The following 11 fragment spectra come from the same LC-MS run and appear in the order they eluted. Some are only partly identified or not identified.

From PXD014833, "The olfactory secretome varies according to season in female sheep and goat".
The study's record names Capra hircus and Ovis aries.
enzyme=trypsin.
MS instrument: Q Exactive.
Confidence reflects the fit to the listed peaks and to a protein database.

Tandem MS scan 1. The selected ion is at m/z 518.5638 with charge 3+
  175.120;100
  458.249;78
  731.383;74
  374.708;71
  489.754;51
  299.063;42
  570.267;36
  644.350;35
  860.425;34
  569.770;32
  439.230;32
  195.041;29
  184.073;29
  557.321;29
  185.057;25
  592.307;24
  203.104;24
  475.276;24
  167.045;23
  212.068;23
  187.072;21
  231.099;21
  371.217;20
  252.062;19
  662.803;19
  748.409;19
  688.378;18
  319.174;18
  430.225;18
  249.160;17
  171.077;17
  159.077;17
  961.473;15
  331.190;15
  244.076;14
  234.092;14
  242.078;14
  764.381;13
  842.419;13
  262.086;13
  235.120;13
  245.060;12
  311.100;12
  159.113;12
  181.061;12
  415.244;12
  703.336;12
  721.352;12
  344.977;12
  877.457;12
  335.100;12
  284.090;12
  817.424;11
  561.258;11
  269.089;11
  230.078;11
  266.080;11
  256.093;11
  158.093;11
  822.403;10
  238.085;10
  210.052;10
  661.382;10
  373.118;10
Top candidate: NN[Deamidated]GEC[Carbamidomethyl]TESSVSGRR (prob. 55%); else N[Deamidated]NGEC[Carbamidomethyl]TESSVSGRR (prob. 20%); else NNGEC[Carbamidomethyl]TESSVSGRR picked at isotope +1 (prob. 15%)
The 1 Da shift has two readings: isotope or deamidation.
Precursor neutral mass: 1552.670 Da
Peak annotations for the first candidate:
mz,ion
175.120,y1
475.276,y4
661.382,y6
331.190,y6++
748.409,y7
374.708,y7++
877.457,y8
439.230,y8++
489.754,y9++
569.770,y10++
662.803,y12++
230.078,b2
158.093,y1-NH3
371.217,y3-NH3
458.249,y4-NH3
557.321,y5-NH3
644.350,y6-NH3
731.383,y7-NH3
860.425,y8-NH3
430.225,y8-H2O++
961.473,y9-NH3
561.258,y10-NH3++
212.068,b2-H2O
269.089,b3-H2O
159.077,internal-GE-CO
187.072,internal-GE
203.104,internal-TE-CO
231.099,internal-TE
234.092,internal-C[Carbamidomethyl]T-CO
244.076,internal-C[Carbamidomethyl]T-H2O
262.086,internal-C[Carbamidomethyl]T
570.267,y10++ iso1

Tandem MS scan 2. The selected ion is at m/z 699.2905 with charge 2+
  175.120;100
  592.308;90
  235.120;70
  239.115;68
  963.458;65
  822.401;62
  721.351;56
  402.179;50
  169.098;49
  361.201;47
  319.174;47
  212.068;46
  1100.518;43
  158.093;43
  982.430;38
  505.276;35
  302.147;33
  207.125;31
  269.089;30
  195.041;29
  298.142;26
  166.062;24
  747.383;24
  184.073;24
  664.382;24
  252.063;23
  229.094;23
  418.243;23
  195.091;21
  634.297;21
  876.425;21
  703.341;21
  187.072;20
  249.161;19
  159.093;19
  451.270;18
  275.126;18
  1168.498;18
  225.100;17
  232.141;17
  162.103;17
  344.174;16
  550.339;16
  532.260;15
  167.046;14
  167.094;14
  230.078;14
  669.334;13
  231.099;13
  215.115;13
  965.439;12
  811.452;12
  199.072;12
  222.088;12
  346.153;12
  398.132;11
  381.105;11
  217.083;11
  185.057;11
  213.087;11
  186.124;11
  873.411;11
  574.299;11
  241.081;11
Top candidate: NNGEC[Carbamidomethyl]TESSVSGR picked at isotope +1 (prob. 90%); else NN[Deamidated]GEC[Carbamidomethyl]TESSVSGR (prob. 5%)
The 1 Da shift has two readings: isotope or deamidation.
Formula: C51H85N19O25S
Backbone bonds with an ion: 10 of 12
Precursor neutral mass: 1396.566 Da (M+1 peak)
Peak annotations for the first candidate:
mz,ion
175.120,y1
232.141,y2
319.174,y3
418.243,y4
505.276,y5
592.308,y6
721.351,y7
822.401,y8
982.430,y9
1168.498,y11
229.094,b2
158.093,y1-NH3
215.115,y2-NH3
302.147,y3-NH3
574.299,y6-H2O
703.341,y7-H2O
212.068,b2-NH3
269.089,b3-NH3
398.132,b4-NH3
187.072,internal-GE
199.072,internal-ES-H2O
213.087,internal-TE-H2O
217.083,internal-ES
231.099,internal-TE

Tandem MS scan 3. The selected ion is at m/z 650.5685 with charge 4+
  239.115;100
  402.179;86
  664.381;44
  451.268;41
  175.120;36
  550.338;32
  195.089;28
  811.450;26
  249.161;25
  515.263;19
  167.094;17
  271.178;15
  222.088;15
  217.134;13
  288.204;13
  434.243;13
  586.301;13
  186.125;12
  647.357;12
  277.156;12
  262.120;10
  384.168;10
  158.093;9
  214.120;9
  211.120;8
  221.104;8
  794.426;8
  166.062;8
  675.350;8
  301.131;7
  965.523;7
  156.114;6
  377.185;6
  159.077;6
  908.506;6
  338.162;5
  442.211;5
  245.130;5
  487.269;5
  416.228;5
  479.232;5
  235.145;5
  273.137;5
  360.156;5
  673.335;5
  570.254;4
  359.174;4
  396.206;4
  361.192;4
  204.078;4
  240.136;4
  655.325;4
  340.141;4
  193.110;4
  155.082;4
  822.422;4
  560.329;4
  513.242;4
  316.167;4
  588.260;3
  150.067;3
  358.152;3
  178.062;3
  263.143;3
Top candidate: THYIASSNTEKTGEN[Deamidated]GPFNVYLR (prob. 65%); else THYIASSNTEKTGENGPFNVYLR picked at isotope +1 (prob. 20%); else THYIASSN[Deamidated]TEKTGENGPFNVYLR (prob. 10%)
Precursor neutral mass: 2598.245 Da
Peak annotations for the first candidate:
mz,ion
175.120,y1
288.204,y2
451.268,y3
550.338,y4
664.381,y5
811.450,y6
908.506,y7
965.523,y8
239.115,b2
402.179,b3
515.263,b4
586.301,b5
673.335,b6
158.093,y1-NH3
271.178,y2-NH3
434.243,y3-NH3
647.357,y5-NH3
794.426,y6-NH3
221.104,b2-H2O
384.168,b3-H2O
655.325,b6-H2O
479.232,b9-H2O++
211.120,a2
487.269,a4
155.082,internal-GP
159.077,internal-AS
186.125,internal-NV-CO
214.120,internal-NV
217.134,internal-PF-CO
235.145,internal-VY-CO
245.130,internal-PF
249.161,internal-YI-CO
262.120,internal-FN
263.143,internal-VY
273.137,internal-HY-CO
277.156,internal-YI
301.131,internal-HY
359.174,internal-PFN
360.156,internal-ASSN
377.185,internal-NVY

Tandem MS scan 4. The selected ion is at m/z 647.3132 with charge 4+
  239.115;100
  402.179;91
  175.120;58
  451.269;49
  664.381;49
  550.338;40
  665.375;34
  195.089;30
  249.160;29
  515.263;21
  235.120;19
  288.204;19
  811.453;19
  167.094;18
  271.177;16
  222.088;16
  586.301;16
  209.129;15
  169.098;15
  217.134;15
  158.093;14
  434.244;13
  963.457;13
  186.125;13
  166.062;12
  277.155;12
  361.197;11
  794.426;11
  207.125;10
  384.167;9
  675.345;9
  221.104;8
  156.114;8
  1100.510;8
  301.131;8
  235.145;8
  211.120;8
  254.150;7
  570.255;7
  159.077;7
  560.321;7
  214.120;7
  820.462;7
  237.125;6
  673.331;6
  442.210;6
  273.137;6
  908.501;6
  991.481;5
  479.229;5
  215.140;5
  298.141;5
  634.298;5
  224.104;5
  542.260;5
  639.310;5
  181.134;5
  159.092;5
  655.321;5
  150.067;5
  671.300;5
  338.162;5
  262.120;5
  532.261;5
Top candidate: THYIASSNTDKTGEN[Deamidated]GPFNVYLR picked at isotope +1 (prob. 65%); else THYIASSNTDKTGENGPFNVYLR picked at isotope +2 (prob. 10%); else THYIASSN[Deamidated]TDKTGENGPFNVYLR picked at isotope +1 (prob. 10%)
The 1 Da shift has two readings: isotope or deamidation.
Precursor neutral mass: 2585.224 Da (M+1 peak)
Peak annotations for the first candidate:
mz,ion
175.120,y1
288.204,y2
451.269,y3
550.338,y4
664.381,y5
811.453,y6
908.501,y7
239.115,b2
402.179,b3
515.263,b4
586.301,b5
673.331,b6
158.093,y1-NH3
271.177,y2-NH3
434.244,y3-NH3
794.426,y6-NH3
532.261,y9-NH3++
221.104,b2-H2O
384.167,b3-H2O
655.321,b6-H2O
479.229,b9-H2O++
211.120,a2
159.077,internal-AS
186.125,internal-NV-CO
214.120,internal-NV
249.160,internal-YI-CO
262.120,internal-FN
273.137,internal-HY-CO
277.155,internal-YI
301.131,internal-HY

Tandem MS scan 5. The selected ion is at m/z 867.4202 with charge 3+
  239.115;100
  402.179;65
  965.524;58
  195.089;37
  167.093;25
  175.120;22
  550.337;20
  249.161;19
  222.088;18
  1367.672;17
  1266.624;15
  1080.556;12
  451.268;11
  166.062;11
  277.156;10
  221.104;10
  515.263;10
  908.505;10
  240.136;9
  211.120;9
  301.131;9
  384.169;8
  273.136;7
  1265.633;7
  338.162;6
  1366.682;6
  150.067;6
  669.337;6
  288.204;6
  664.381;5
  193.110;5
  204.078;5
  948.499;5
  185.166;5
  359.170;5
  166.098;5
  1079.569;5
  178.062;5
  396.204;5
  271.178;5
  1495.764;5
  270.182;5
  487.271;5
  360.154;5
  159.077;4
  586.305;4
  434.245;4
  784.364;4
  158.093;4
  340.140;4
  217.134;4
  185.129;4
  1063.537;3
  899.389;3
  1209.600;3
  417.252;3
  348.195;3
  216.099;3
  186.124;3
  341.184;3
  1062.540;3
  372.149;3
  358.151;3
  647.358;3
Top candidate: THYIASSNTEKTGEN[Deamidated]GPFNVYLR picked at isotope +1 (prob. 90%)
Formula: C114H171N31O39
Backbone bonds with an ion: 16 of 22
Precursor neutral mass: 2599.239 Da (M+1 peak)
Peak annotations:
mz,ion
175.120,y1
288.204,y2
451.268,y3
550.337,y4
664.381,y5
908.505,y7
965.524,y8
1080.556,y9
1209.600,y10
1266.624,y11
1367.672,y12
1495.764,y13
239.115,b2
402.179,b3
515.263,b4
586.305,b5
158.093,y1-NH3
271.178,y2-NH3
434.245,y3-NH3
647.358,y5-NH3
948.499,y8-NH3
221.104,b2-H2O
384.169,b3-H2O
211.120,a2
487.271,a4
159.077,internal-AS
185.129,internal-IA
216.099,internal-NT
249.161,internal-YI-CO
273.136,internal-HY-CO
277.156,internal-YI
301.131,internal-HY
348.195,internal-YIA
360.154,internal-ASSN

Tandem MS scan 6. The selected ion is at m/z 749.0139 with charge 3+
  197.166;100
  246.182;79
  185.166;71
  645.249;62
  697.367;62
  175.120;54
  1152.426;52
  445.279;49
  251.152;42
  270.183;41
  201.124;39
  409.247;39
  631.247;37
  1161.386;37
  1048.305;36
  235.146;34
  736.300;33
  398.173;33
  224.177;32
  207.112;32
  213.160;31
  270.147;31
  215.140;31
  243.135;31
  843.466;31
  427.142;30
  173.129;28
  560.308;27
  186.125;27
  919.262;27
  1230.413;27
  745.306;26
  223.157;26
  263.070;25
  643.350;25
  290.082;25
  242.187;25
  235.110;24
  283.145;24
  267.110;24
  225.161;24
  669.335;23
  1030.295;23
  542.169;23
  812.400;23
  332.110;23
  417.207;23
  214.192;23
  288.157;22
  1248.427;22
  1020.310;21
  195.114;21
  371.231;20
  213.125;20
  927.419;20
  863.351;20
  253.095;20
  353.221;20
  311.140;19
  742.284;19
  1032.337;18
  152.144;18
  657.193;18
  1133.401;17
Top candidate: KIEC[Carbamidomethyl]TDDC[Carbamidomethyl]EHLSISFYVK picked at isotope +1 (prob. 75%)
Precursor neutral mass: 2244.020 Da (M+1 peak)
Peak annotations:
mz,ion
246.182,y2
409.247,y3
643.350,y5
843.466,y7
242.187,b2
371.231,b3
270.147,y4-NH3++
224.177,b2-H2O
225.161,b2-NH3
353.221,b3-H2O
736.300,b12-NH3++
214.192,a2

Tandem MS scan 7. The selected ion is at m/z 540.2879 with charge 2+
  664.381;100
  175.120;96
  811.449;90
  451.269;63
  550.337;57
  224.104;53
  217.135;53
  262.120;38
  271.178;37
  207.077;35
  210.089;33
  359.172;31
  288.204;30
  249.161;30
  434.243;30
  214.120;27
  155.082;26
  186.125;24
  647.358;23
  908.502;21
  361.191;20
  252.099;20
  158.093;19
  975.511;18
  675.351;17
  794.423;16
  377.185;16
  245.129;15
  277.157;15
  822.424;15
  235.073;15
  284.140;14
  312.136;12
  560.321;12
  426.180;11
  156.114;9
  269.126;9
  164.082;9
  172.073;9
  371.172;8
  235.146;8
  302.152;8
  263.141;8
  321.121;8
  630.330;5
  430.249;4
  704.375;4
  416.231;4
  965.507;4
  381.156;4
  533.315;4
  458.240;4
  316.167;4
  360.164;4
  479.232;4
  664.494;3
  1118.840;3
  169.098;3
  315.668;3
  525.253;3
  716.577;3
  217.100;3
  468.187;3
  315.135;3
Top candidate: NGPFNVYLR (prob. 99%)
Formula: C50H74N14O13
Backbone bonds with an ion: 7 of 8
Precursor neutral mass: 1078.561 Da
Cleavage: one end was not made by the enzyme
Peak annotations:
mz,ion
175.120,y1
288.204,y2
451.269,y3
550.337,y4
664.381,y5
811.449,y6
908.502,y7
172.073,b2
269.126,b3
158.093,y1-NH3
271.178,y2-NH3
434.243,y3-NH3
533.315,y4-NH3
647.358,y5-NH3
794.423,y6-NH3
252.099,b3-NH3
155.082,internal-GP
186.125,internal-NV-CO
214.120,internal-NV
217.135,internal-PF-CO
235.146,internal-VY-CO
245.129,internal-PF
249.161,internal-YL-CO
262.120,internal-FN
263.141,internal-VY
277.157,internal-YL
302.152,internal-GPF
359.172,internal-PFN
361.191,internal-FNV
377.185,internal-NVY
458.240,internal-PFNV

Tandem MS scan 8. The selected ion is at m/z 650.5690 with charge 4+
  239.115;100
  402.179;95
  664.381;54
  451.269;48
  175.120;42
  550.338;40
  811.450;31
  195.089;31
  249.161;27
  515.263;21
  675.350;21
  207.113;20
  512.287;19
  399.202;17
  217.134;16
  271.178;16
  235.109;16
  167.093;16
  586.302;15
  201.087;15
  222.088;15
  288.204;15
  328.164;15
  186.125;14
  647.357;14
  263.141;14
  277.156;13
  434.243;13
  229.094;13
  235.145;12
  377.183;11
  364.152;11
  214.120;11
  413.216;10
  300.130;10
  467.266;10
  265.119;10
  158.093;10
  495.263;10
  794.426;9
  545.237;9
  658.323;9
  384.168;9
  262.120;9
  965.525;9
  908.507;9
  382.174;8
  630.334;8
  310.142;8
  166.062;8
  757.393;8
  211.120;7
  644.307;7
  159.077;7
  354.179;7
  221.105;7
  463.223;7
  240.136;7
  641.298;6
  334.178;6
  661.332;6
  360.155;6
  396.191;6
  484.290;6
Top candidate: THYIASSNTEKTGEN[Deamidated]GPFNVYLR (prob. 55%); else THYIASSNTEKTGENGPFNVYLR picked at isotope +1 (prob. 25%); else THYIASSN[Deamidated]TEKTGENGPFNVYLR (prob. 10%)
The 1 Da shift has two readings: isotope or deamidation.
Precursor neutral mass: 2598.247 Da
Peak annotations for the first candidate:
mz,ion
175.120,y1
288.204,y2
451.269,y3
550.338,y4
664.381,y5
811.450,y6
908.507,y7
965.525,y8
239.115,b2
402.179,b3
515.263,b4
586.302,b5
158.093,y1-NH3
271.178,y2-NH3
434.243,y3-NH3
647.357,y5-NH3
794.426,y6-NH3
221.105,b2-H2O
384.168,b3-H2O
328.164,b6-H2O++
658.323,b12-H2O++
211.120,a2
159.077,internal-AS
186.125,internal-NV-CO
214.120,internal-NV
235.145,internal-VY-CO
249.161,internal-YI-CO
262.120,internal-FN
263.141,internal-VY
277.156,internal-YI
360.155,internal-ASSN
377.183,internal-NVY

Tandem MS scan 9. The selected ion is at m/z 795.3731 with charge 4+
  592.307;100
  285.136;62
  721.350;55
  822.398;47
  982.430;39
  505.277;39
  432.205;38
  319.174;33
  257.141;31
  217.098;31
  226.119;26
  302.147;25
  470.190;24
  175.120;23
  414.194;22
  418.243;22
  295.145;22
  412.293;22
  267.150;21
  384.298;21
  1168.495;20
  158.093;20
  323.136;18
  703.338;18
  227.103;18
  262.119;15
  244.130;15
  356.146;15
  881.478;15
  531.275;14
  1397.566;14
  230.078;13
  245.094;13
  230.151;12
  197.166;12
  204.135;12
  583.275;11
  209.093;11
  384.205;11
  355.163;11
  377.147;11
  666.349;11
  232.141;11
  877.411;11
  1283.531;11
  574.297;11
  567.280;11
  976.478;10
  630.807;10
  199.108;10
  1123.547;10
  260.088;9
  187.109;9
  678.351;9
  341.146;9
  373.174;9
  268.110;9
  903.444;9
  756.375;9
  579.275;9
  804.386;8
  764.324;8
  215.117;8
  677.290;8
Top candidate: FNDKGDSLVFHFFVKNN[Deamidated]GEC[Carbamidomethyl]TESSVSGR (prob. 85%)
Formula: C138H204N38O47S
Backbone bonds with an ion: 20 of 27
Precursor neutral mass: 3177.463 Da
Peak annotations:
mz,ion
175.120,y1
232.141,y2
319.174,y3
418.243,y4
505.277,y5
592.307,y6
721.350,y7
822.398,y8
982.430,y9
1168.495,y11
1283.531,y12
1397.566,y13
262.119,b2
377.147,b3
677.290,b6
764.324,b7
877.411,b8
976.478,b9
1123.547,b10
630.807,b11++
158.093,y1-NH3
215.117,y2-NH3
302.147,y3-NH3
574.297,y6-H2O
703.338,y7-H2O
804.386,y8-H2O
245.094,b2-NH3
187.109,internal-SV
230.078,internal-ND
244.130,internal-DK
257.141,internal-FH-CO
260.088,internal-GDS
267.150,internal-FF-CO
285.136,internal-FH
295.145,internal-FF
373.174,internal-GDSL
384.205,internal-VFH
432.205,internal-FHF
531.275,internal-VFHF
579.275,internal-FHFF

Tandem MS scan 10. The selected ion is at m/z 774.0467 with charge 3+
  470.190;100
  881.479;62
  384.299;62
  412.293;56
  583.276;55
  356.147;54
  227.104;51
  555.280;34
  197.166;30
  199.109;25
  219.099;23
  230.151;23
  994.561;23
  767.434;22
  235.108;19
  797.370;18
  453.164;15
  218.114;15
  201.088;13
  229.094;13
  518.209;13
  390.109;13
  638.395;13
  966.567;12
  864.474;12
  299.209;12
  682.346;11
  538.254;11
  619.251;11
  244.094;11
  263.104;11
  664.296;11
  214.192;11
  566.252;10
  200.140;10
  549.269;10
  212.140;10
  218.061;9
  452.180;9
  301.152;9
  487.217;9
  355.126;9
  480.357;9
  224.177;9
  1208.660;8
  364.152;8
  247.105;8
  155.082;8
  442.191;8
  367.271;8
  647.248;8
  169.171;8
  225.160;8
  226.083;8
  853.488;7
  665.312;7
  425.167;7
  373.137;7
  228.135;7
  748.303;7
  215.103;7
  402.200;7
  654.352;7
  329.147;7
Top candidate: KLGIPEENIVDFTKGDGC[Carbamidomethyl]QAQ picked at isotope +1 (prob. 70%); else KLGIPEENIVDFTKGDGC[Carbamidomethyl]QAQ[Deamidated] (prob. 10%)
The 1 Da shift has two readings: isotope or deamidation.
Precursor neutral mass: 2319.118 Da (M+1 peak)
Peak annotations for the first candidate:
mz,ion
218.114,y2
299.209,b3
412.293,b4
638.395,b6
767.434,b7
881.479,b8
994.561,b9
1208.660,b11
201.088,y2-NH3
329.147,y3-NH3
224.177,b2-H2O
225.160,b2-NH3
214.192,a2
384.299,a4
853.488,a8
966.567,a9
301.152,internal-KGD
355.126,internal-EEN-H2O
356.147,internal-PEE
364.152,internal-DFT
373.137,internal-EEN
390.109,internal-GDGC[Carbamidomethyl]
402.200,internal-TKGD
470.190,internal-PEEN
583.276,internal-PEENI
682.346,internal-PEENIV

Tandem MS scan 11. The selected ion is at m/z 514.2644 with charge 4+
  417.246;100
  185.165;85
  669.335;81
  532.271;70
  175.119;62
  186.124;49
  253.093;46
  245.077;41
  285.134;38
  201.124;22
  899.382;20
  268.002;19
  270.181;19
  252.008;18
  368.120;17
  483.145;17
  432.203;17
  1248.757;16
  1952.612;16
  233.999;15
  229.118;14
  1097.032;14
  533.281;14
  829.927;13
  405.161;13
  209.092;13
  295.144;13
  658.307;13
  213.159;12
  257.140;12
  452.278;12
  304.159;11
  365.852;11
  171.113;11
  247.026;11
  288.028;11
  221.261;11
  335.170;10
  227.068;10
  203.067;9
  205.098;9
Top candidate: LVGLLGKEDEVDDHDLER picked at isotope +2 (prob. 90%)
Formula: C87H142N24O33
Backbone bonds with an ion: 8 of 17
Precursor neutral mass: 2053.028 Da (M+2 peak)
Peak annotations:
mz,ion
175.119,y1
304.159,y2
417.246,y3
532.271,y4
669.335,y5
335.170,y5++
899.382,y7
213.159,b2
270.181,b3
185.165,a2
171.113,internal-GL
186.124,internal-GK
201.124,internal-EV-CO
227.068,internal-ED-H2O
229.118,internal-EV
245.077,internal-ED
253.093,internal-DH
368.120,internal-DDH
483.145,internal-DDHD